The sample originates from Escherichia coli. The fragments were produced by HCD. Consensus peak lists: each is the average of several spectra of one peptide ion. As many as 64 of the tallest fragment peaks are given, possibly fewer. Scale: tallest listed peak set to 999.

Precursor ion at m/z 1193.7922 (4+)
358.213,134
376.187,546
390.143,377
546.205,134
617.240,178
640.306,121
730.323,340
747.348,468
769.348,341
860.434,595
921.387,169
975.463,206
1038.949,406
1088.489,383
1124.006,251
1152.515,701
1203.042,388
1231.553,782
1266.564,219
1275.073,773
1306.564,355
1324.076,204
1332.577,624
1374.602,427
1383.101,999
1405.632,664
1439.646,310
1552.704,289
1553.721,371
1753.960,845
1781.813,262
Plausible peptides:
1) SGMN[+0.9840]PFLLDSEDVFIDLLTDSGTGAVTQSMQAAMMRGDEAYSGSR (confidence 0.90)
Formula: C200H315N53O74S4
Calculated mass: 4771.1398 Da
Matched intensity: 65%
Bond coverage: 13 of 44
From protein: Tryptophanase (tnaA, P0A853)
Protein's organism: Escherichia coli
Identified fragments: internal-PFL at 358.213, internal-FID at 376.187, b6-H2O at 617.240, y6 at 640.306, b7-H2O at 730.323, y7 at 769.348, y19++ at 1038.949, y20++ at 1088.489, y21++ at 1124.006, y22++ at 1152.515, y23++ at 1203.042, y24++ at 1231.553, y25-NH3++ at 1266.564, y25++ at 1275.073, y26-NH3++ at 1324.076, y26++ at 1332.577, y27-NH3++ at 1374.602, y27++ at 1383.101, y28++ at 1439.646, b16 at 1781.813